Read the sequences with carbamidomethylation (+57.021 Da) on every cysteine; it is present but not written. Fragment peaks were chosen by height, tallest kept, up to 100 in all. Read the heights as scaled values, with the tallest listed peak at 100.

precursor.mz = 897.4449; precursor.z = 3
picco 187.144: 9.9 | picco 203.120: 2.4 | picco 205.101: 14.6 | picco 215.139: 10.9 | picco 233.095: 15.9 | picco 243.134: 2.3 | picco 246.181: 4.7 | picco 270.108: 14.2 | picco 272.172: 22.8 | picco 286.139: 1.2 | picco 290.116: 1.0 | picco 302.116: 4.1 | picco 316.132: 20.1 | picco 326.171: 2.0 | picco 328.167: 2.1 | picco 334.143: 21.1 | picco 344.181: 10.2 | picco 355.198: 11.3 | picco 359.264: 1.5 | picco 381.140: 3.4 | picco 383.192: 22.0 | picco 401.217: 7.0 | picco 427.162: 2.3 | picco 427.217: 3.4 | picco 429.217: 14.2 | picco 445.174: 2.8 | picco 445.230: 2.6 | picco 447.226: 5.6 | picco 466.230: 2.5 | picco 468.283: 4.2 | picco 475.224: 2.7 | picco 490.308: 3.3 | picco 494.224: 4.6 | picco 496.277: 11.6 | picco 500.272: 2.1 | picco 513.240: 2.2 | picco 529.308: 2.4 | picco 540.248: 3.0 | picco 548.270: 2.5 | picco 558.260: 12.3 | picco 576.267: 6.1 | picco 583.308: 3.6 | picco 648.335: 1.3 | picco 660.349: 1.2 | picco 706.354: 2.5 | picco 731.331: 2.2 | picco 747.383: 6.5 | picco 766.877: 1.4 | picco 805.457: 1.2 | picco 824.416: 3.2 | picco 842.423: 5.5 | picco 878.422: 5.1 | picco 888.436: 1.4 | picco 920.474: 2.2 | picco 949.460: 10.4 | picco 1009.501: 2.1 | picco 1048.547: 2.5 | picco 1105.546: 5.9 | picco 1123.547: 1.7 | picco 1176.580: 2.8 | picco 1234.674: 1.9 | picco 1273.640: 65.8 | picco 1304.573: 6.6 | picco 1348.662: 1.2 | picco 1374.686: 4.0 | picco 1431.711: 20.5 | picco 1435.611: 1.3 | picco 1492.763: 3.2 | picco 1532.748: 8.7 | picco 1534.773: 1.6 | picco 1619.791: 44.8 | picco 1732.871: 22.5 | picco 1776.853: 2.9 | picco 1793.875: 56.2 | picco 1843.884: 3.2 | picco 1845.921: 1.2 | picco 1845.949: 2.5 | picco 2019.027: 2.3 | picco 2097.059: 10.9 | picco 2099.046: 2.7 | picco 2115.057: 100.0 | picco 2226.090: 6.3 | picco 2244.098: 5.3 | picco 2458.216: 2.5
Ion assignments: y_2 +PR 272.172, y_3 +E 401.217, y_4 +K 529.308, y_5 +M 660.349, y_6 +S 747.383, y_7 +M 878.422, y_8 +A 949.460, y_10 +GV 1105.546, y_11 +A 1176.580, y_12 +P 1273.640, y_13 +T 1374.686, y_14 +G 1431.711, y_15 +T 1532.748, y_15^2 766.877, y_16 +S 1619.791, y_17 +I 1732.871, y_18 +I 1845.949, y_20^2 +GD 1009.501, y_21 +P 2115.057, y_22 +E 2244.098, y_24 +TL 2458.216, b_2 +TM 233.095, b_3 +T 334.143, b_4 +L 447.226, b_5 +E 576.267, y_8-H2O^2 466.230, y_21-H2O 2097.059, y_22-H2O 2226.090, b_3-H2O 316.132, b_4-H2O 429.217, b_5-H2O 558.260, a_2 205.101, int TL-CO 187.144, int TL 215.139, int LE 243.134, int PGD 270.108, int GDI 286.139, int AMS 290.116, int TLE-H2O 326.171, int TLE 344.181, int KEP 355.198, int PGDI 383.192, int MTLE 475.224, int PGDII 496.277, int PGDIIS 583.308
Interpretation: TMTLEPGDIISTGTPAGVAMSMKEPR
P(correct): 0.99
Modified residues: none | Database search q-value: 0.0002 | Protein: Putative fumarylacetoacetate hydrolase (NVIE_008040, A0A060HI98) | Protein's organism: Nitrososphaera viennensis

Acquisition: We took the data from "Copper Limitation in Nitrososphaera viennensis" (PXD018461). Sample species: Nitrososphaera viennensis EN76. Recorded for this sample: strain: EN76; material: cells; treatment: copper limitation (TETA chelator); time: 13 days; extract: TRIzol protein extract. The digest was prepared with trypsin. Data were collected on Q Exactive Plus. Fragment peaks have been charge-reduced to 1+ wherever their charge could be determined.